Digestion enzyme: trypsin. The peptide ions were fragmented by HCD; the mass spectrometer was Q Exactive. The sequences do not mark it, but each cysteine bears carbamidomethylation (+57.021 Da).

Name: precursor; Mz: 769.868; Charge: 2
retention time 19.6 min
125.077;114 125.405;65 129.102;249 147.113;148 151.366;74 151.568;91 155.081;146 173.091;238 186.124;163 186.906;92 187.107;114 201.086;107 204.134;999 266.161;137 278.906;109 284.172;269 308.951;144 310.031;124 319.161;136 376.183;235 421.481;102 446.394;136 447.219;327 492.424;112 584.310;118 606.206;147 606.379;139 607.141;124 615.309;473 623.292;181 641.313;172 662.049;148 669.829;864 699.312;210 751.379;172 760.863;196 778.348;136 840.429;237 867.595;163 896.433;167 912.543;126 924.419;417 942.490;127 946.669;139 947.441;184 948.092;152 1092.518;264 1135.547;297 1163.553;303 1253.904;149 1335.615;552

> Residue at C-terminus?
Lysine [K].

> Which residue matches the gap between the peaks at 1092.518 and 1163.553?
Difference 71.035, in line with alanine (A) (residue mass 71.037).

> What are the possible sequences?
1) AEGGGGGGRPGAPAAGDGK | 99%

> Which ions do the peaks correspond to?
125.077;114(unknown) 125.405;65(unknown) 129.102;249(y1-H2O) 147.113;148(y1) 151.366;74(unknown) 151.568;91(unknown) 155.081;146(int PG) 173.091;238(a2) 186.124;163(y2-H2O) 186.906;92(unknown) 187.107;114(y2-NH3) 201.086;107(b2) 204.134;999(y2) 266.161;137(unknown) 278.906;109(unknown) 284.172;269(unknown) 308.951;144(unknown) 310.031;124(unknown) 319.161;136(y3) 376.183;235(y4) 421.481;102(unknown) 446.394;136(unknown) 447.219;327(y5) 492.424;112(unknown) 584.310;118(unknown) 606.206;147(unknown) 606.379;139(unknown) 607.141;124(unknown) 615.309;473(y7) 623.292;181(unknown) 641.313;172(y16++) 662.049;148(unknown) 669.829;864(y17++) 699.312;210(b9) 751.379;172(unknown) 760.863;196(precursor-H2O++) 778.348;136(b10-H2O) 840.429;237(y10) 867.595;163(unknown) 896.433;167(a12) 912.543;126(unknown) 924.419;417(b12) 942.490;127(unknown) 946.669;139(unknown) 947.441;184(unknown) 948.092;152(unknown) 1092.518;264(b14) 1135.547;297(unknown) 1163.553;303(b15) 1253.904;149(unknown) 1335.615;552(b17)

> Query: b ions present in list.
b2, b9, b12, b14, b15 and b17.

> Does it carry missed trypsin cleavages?
No missed sites.

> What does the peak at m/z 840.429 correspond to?
m/z: 840.429 | Ion: y10 | Description: the last 10 residues (PGAPAAGDGK), charge 1+